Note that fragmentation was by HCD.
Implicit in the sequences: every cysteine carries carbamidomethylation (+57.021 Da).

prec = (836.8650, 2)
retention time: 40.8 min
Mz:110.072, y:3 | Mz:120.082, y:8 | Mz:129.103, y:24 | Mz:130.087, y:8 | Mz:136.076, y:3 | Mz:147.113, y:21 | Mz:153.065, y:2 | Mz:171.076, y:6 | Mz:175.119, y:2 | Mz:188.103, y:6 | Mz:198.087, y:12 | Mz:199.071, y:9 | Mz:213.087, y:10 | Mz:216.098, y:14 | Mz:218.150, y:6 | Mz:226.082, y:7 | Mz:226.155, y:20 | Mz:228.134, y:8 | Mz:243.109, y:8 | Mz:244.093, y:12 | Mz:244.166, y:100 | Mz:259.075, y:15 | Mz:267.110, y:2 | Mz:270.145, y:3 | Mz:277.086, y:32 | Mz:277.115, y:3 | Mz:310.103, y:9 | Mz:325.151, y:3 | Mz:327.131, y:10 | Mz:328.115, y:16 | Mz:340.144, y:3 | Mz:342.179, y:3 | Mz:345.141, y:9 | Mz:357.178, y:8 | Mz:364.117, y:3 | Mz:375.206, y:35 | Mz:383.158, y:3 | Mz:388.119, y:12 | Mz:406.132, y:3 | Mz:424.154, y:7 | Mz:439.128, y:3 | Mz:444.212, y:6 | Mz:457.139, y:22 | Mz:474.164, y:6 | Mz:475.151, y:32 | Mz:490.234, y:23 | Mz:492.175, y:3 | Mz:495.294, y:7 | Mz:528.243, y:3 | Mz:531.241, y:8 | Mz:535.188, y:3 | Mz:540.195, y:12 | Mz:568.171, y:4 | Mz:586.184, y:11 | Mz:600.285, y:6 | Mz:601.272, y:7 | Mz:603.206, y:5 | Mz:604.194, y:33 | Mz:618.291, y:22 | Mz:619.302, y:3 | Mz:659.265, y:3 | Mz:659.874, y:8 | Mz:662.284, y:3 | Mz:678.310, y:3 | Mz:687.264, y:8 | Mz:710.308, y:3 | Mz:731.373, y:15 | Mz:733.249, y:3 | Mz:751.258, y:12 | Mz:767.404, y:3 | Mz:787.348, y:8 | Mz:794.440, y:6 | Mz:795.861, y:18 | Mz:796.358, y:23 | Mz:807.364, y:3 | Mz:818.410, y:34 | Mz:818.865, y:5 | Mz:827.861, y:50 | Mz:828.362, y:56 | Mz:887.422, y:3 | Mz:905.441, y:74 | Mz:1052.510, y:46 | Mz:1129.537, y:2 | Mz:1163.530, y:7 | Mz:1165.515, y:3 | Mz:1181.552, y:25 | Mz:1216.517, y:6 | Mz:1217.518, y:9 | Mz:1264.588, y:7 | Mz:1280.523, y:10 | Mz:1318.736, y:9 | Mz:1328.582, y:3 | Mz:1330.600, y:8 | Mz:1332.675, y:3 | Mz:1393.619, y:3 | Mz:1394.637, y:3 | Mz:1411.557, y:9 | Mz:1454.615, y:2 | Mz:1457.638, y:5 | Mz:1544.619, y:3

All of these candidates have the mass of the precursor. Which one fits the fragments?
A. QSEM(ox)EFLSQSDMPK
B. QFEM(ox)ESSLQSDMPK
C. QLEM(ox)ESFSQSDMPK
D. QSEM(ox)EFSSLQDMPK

D, namely QSEM(ox)EFSSLQDMPK. How many b and y ions match? 12 for A, 6 for B, 4 for C and 15 for D.

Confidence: high
Labelled peaks: 120.082 [F immonium], 129.103 [y1-18], 130.087 [y1-17], 147.113 [y1], 188.103 [a2], 198.087 [b2-18], 199.071 [b2-17], 216.098 [b2], 226.155 [y2-18], 244.093 [int. QD], 244.166 [y2], 259.075 [int. EM(ox)-18], 277.086 [int. EM(ox)], 327.131 [b3-18], 328.115 [b3-17], 345.141 [b3], 357.178 [int. LQD], 364.117 [int. SEM(ox)], 375.206 [y3], 388.119 [int. EM(ox)E-18], 406.132 [int. EM(ox)E], 424.154 [int. M(ox)EF], 444.212 [int. SLQD], 474.164 [b4-18], 475.151 [b4-17], 490.234 [y4], 492.175 [b4], 600.285 [y5-18], 601.272 [y5-17], 603.206 [b5-18], 604.194 [b5-17], 618.291 [y5], 731.373 [y6], 751.258 [b6-17], 818.410 [y7], 827.861 [parent-18(2+)], 828.362 [parent-18(2+)+i], 887.422 [y8-18], 905.441 [y8], 1052.510 [y9], 1163.530 [y10-18], 1181.552 [y10], 1264.588 [y11-64], 1280.523 [b11-18], 1328.582 [y11], 1411.557 [b12-18], 1457.638 [y12]